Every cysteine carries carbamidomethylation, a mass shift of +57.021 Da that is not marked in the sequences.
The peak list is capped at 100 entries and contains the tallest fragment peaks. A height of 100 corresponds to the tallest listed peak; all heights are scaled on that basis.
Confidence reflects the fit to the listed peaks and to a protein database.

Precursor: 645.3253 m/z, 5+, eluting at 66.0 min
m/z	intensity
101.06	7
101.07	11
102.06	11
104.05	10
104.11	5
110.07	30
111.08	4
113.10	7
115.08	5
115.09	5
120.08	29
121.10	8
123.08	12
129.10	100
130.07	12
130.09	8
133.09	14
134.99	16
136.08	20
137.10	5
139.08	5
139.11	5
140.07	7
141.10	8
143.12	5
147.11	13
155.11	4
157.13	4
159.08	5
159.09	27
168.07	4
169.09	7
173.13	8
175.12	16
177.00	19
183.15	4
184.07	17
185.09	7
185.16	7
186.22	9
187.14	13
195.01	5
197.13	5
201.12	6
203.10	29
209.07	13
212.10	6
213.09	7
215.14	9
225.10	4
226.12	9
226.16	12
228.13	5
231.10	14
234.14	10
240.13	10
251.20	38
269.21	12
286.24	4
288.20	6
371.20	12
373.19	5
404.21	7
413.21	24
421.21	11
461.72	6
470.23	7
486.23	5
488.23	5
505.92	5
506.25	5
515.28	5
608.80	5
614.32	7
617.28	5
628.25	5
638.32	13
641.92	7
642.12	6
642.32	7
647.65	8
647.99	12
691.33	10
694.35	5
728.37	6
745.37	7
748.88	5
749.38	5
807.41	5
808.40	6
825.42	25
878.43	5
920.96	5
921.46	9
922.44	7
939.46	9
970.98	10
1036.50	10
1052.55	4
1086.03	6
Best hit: TEKEEKPDEAPKPQFWMVINPNKDHSK (confident)
Modifications: none
Monoisotopic mass: 3221.5815 Da
Precursor mass error: +2.7 ppm
Explained intensity: 54%
Bond coverage: 17 of 26
Species: Macrostomum lignano
Measured neutral mass: 3221.590 Da
Stretches of unproven order: T1-E2, K3-E4, P7-K12, P13-Q14, F15-W16
Fragment annotation:
147.11  y1
234.14  y2
371.20  y3
486.23  y4
614.32  y5
728.37  y6
825.42  y7
413.21  y7^2
939.46  y8
470.23  y8^2
1052.55  y9
808.40  y13^2
920.96  y15^2
231.10  b2
488.23  b4
617.28  b5
745.37  b6
373.19  b6^2
970.98  b16^2
647.65  b16^3
1036.50  b17^2
691.33  b17^3
1086.03  b18^2
129.10  y1-18
130.09  y1-17
807.41  y7-18
404.21  y7-18^2
921.46  y8-18
922.44  y8-17
461.72  y8-17^2
213.09  b2-18
203.10  a2
641.92  precursor-17^5
515.28  int(KEEK)
638.32  int(PDEAPK)
101.07  immonium Q
102.06  immonium E
104.05  immonium M
110.07  immonium H
120.08  immonium F
159.09  immonium W
642.12  precursor-17^5 iso1
642.32  precursor-17^5 iso2
647.99  b16^3 iso1

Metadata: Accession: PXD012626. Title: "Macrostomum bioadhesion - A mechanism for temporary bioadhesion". Sample species: Macrostomum lignano. Proteins were proteolysed with trypsin. The mass spectrometer used was Q Exactive, with HCD as the fragmentation method.